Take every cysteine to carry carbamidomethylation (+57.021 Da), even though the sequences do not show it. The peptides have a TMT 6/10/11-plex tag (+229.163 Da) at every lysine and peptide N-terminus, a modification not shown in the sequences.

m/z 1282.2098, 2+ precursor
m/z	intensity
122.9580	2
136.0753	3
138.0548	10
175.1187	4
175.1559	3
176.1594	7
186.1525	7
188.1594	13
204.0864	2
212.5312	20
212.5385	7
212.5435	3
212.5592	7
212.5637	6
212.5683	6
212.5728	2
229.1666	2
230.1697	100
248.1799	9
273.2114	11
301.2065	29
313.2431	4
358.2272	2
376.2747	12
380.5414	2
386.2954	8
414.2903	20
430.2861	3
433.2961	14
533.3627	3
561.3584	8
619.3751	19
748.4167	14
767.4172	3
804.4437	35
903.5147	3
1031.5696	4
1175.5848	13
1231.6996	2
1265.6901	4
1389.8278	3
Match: ALFQDVQKPSQDEWGK
Reliability: 99%
Monoisotopic mass: 2562.4051 Da
Mass error: -0.0 ppm
Intensity explained: 68%
Backbone bonds with an ion: 11 of 15
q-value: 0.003
Precursor neutral mass: 2562.405 Da
Peak identities: cleaved tag 230.1697; a1 273.2114; b1 301.2065; y1 376.2747; a2 386.2954; b2 414.2903; y2 433.2961; a3 533.3627; b3 561.3584; y3 619.3751; y4 748.4167; b5 804.4437; b6 903.5147; b7 1031.5696; y8 1175.5848

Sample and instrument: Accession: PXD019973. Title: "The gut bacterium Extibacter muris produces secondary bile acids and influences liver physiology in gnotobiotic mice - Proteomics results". Sample species: Mus musculus. Cleavage enzyme: trypsin. MS/MS acquired on Q Exactive HF.